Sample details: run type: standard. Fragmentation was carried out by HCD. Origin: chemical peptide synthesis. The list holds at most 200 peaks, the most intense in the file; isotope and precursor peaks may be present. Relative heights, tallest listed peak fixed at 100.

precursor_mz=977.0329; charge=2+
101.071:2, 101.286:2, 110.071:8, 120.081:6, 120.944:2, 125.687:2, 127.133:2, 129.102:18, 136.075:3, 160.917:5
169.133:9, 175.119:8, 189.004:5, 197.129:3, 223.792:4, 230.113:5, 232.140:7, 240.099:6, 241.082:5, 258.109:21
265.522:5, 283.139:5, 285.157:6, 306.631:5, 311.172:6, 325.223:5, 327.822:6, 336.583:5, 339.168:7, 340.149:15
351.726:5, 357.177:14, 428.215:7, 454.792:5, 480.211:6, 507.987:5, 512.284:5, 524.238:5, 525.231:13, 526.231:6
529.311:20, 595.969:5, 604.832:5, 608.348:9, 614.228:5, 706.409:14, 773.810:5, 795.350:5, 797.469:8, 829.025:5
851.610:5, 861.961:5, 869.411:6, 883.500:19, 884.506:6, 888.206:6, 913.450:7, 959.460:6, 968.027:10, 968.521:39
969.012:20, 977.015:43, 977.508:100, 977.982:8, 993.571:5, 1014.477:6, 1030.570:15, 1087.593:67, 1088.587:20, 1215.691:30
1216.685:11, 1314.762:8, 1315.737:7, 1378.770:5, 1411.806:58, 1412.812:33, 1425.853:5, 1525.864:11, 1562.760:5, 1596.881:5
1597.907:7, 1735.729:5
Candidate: QEVANPVKGFSGPLPTVGR (0.99)
Theoretical neutral mass: 1952.0480 Da
Backbone bonds with an ion: 12 of 18
Measured neutral mass: 1952.051 Da
Order taken from the database: Q1-E2, S11-L14, P15-V17
Marked peaks: 1087.593: y11, 1411.806: y14, 968.521: precursor-NH3 2+, 1412.812: y14 iso1, 1215.691: y12, 258.109: b2, 1088.587: y11 iso1, 529.311: y5, 883.500: y9, 340.149: b3-NH3, 1030.570: y10, 357.177: b3, 706.409: y14 2+, 525.231: b5-NH3, 1216.685: y12 iso1, 1525.864: y15, 968.027: precursor-H2O 2+, 608.348: y12 2+, 169.133: internal PV-CO, 175.119: y1, 1314.762: y13, 339.168: b3-H2O, 428.215: b4, 232.140: y2, 285.157: internal VAN, 240.099: b2-H2O, 884.506: y9 iso1, 120.081: imm(F), 526.231: b5-NH3 iso1, 311.172: internal NPV, 512.284: y5-NH3, 1596.881: y16, 325.223: internal PVK, 230.113: a2, 241.082: b2-NH3, 283.139: internal ANP, 197.129: internal PV, 101.071: a1